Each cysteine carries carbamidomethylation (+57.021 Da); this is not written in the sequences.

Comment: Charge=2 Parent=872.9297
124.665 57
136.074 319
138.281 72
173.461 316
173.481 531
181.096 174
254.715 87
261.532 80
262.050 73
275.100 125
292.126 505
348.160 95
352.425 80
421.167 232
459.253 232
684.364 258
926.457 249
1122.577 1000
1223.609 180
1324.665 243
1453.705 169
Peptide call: YQETTPVNQGPAPSQK, strong, 90%
Modifications: none; Chemical formula: C75H117N21O27; Theoretical neutral mass: 1743.8428 Da; Precursor mass error: +1.2 ppm; Backbone bonds with an ion: 7 of 15; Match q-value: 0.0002; Order taken from the database: Y1-Q2, P6-V7, N8-Q9, G10-A12, P13-K16
Labelled peaks: y11 (1122.577), b2 (292.126), immonium Y (136.074), y7 (684.364), y9 (926.457), y13 (1324.665), y4 (459.253), b3 (421.167), y12 (1223.609), y14 (1453.705), b2-NH3 (275.100)

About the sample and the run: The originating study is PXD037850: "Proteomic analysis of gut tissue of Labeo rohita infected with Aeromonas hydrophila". The sample derives from Labeo rohita. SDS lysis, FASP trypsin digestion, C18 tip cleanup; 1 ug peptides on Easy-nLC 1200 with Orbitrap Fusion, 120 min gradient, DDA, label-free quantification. Experimental condition: material: intestine tissue; treatment: vehicle (PBS injection); time: 48 hours post infection. Digest: trypsin. The spectra come from Orbitrap Fusion, and fragmentation was by HCD.